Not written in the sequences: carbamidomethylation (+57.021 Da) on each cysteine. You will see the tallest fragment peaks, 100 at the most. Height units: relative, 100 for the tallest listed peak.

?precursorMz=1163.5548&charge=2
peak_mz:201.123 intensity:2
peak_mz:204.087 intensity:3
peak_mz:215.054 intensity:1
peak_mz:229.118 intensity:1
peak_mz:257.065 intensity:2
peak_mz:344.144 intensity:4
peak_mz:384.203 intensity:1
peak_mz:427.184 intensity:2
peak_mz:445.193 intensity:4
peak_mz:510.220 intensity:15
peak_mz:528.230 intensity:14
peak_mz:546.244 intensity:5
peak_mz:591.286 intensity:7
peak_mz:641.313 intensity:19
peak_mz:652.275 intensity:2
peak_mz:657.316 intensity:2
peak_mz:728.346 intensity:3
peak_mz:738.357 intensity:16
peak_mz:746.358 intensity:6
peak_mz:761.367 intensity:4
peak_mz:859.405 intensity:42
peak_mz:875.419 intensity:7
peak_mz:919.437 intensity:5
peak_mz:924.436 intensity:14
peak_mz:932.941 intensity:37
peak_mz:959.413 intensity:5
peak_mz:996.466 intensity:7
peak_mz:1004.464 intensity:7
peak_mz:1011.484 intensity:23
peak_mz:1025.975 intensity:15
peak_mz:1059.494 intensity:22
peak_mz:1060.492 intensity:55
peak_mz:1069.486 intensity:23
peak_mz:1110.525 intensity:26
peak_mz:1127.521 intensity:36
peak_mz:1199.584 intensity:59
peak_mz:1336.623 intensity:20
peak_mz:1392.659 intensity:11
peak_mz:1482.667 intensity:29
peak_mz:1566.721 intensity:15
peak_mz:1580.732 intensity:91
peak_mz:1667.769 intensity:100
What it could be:
- DLDTTITTEHPGAEVHFWSVA: 99%
Mods: none | Calculated monoisotopic mass: 2325.0913 Da | Precursor mass error: +1.6 ppm | Intensity explained: 73% | Bond coverage: 14 of 20 | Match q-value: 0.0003 | Organism: Clavibacter nebraskensis | Order taken from the database: D1-L2, T8-E9, P11-G12, A13-V15, V20-A21
Annotation: 201.123 a2, 229.118 b2, 344.144 b3, 384.203 int(VHF), 427.184 b4-H2O, 445.193 b4, 528.230 b5-H2O, 546.244 b5, 591.286 y5-H2O, 641.313 b12²⁺, 728.346 y6-H2O, 746.358 y6, 859.405 b16²⁺, 932.941 b17²⁺, 1025.975 b18²⁺, 1060.492 b19-H2O²⁺, 1069.486 b19²⁺, 1127.521 b10, 1199.584 y11, 1336.623 y12, 1566.721 y14, 1580.732 b15, 1667.769 y15

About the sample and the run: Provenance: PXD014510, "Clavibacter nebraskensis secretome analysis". This one is from Clavibacter nebraskensis NCPPB 2581. Sample conditions: material: bacterial secretome; strain: DOAB232 (weakly aggressive); medium: tomato xylem sap (non-host). Digestion was done with trypsin. Measurements were performed with Q Exactive as the instrument.